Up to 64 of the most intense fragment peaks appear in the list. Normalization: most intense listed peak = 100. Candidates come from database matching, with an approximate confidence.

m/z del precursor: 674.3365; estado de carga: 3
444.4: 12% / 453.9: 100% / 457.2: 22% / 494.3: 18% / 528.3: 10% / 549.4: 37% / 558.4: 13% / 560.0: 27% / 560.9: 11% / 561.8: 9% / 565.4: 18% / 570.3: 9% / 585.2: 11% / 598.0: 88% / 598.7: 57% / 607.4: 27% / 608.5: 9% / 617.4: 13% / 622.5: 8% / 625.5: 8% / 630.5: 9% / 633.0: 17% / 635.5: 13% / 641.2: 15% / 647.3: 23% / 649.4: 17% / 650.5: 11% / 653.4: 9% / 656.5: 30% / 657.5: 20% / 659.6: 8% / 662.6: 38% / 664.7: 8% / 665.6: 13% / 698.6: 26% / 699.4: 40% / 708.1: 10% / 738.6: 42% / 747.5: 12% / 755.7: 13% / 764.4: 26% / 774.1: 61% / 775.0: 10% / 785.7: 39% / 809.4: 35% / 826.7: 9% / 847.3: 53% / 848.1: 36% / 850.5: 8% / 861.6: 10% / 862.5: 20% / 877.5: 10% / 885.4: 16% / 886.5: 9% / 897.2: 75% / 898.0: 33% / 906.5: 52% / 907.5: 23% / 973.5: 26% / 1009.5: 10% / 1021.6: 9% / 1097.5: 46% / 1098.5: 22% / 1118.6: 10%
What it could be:
  EVVM(+15.99)AGHYPDPMALSFLK	99%
Modifications: oxidation on M4; Error: +3.9 ppm; Share of listed intensity explained: 45%; Bond coverage: 10 of 17; Observed mass: 2019.988 Da; Stretches of unproven order: E1-V2, G6-Y8, M12-A13, S15-K18
Fragment assignments:
494.3,y4
607.4,y5
809.4,y7
906.5,y8
453.9,y8 2+
1021.6,y9
1118.6,y10
560.0,y10 2+
738.6,y13 2+
774.1,y14 2+
847.3,y15 2+
897.2,y16 2+
558.4,b10 2+
708.1,b13 2+
764.4,b14 2+
457.2,b4-H2O
528.3,b5-H2O
585.2,b6-H2O
885.4,b8-H2O
549.4,b10-H2O 2+
608.5,y5 13C
886.5,b8-H2O 13C
907.5,y8 13C

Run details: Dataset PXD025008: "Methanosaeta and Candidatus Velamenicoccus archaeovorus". Experimental condition: run type: fraction series; organism: Methanosaeta and Candidatus Velamenicoccus archaeovorus (enrichment culture); material: cells; medium: methanogenic medium with limonene as carbon source; extract: 10 000 S pellet (10kS cells); fraction: gel slice 10. The protease used was trypsin. How were the spectra acquired? On LTQ Orbitrap Velos, using CID. MS2 resolution: low (0.5 m/z tolerance).